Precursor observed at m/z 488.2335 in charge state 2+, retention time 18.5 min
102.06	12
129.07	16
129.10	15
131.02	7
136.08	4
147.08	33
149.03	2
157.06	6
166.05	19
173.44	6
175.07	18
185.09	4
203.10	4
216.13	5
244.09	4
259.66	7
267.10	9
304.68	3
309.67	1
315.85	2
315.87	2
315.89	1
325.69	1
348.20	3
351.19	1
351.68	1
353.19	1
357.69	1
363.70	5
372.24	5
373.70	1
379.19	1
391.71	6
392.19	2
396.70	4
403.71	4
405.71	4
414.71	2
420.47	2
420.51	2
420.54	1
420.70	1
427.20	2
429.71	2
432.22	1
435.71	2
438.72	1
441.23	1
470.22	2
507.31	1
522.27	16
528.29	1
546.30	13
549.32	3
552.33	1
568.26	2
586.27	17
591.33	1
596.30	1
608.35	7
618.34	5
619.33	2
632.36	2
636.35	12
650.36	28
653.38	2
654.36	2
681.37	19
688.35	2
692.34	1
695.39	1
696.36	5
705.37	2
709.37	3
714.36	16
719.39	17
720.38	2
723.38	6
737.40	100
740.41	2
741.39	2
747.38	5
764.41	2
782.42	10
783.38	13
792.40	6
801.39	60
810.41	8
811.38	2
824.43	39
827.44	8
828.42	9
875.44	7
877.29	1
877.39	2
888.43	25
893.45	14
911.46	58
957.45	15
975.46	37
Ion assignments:
166.05  y1
267.10  y2
586.27  y4
714.36  y5
357.69  y5^2
801.39  y6
888.43  y7
175.07  b2
546.30  b5
709.37  b6
810.41  b7
405.71  b7^2
102.06  y1-CH4SO
203.10  y2-CH4SO
522.27  y4-CH4SO
568.26  y4-H2O
650.36  y5-CH4SO
696.36  y5-H2O
325.69  y5-CH4SO^2
737.40  y6-CH4SO
783.38  y6-H2O
392.19  y6-H2O^2
824.43  y7-CH4SO
435.71  y7-H2O^2
157.06  b2-H2O
244.09  b3-H2O
528.29  b5-H2O
692.34  b6-NH3
792.40  b7-H2O
396.70  b7-H2O^2
147.08  a2
681.37  a6
782.42  a7
975.46  parent
372.24  internal-SKR
549.32  internal-KRYT
136.08  imm Y
Ranking:
1. SSSKRYTM[Oxidation] - 0.99
Modifications: oxidation on M8
Formula: C39H66N12O15S
Calculated mass: 974.4491 Da
Error: +3.4 ppm
Matched intensity: 64%
Backbone bonds with an ion: 7 of 7
Residues the ladder does not order: none

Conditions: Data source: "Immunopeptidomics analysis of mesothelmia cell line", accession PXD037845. This sample is of Homo sapiens origin. No protease was used to prepare these peptides. MS used: Orbitrap Fusion.